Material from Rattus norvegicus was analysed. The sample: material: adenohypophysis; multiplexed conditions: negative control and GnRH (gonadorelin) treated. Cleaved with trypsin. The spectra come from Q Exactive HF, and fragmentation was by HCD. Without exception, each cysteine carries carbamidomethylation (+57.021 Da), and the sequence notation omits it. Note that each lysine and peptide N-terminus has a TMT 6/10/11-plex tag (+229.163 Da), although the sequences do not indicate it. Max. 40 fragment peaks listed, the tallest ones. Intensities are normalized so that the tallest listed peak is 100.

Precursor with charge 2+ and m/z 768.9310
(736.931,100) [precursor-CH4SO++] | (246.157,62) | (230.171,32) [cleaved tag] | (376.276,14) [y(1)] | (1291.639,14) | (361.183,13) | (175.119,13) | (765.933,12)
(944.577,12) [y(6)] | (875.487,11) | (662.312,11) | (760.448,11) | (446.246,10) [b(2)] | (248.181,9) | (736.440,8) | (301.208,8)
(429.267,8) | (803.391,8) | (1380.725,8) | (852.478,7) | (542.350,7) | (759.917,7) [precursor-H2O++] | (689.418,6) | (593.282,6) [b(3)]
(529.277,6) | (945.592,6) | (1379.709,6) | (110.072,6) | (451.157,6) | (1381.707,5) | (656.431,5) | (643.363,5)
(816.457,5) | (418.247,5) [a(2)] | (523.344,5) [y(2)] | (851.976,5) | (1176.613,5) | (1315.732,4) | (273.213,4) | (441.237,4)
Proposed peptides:
1) SEM[+15.9949]PPVQFK - 90%
Chemical formula: C64[13C]8H115N13[15N]2O19S | Calculated mass: 1535.8423 Da | Precursor error: +3.3 ppm | Backbone bonds with an ion: 4 of 8 | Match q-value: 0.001 | Organism: Rattus norvegicus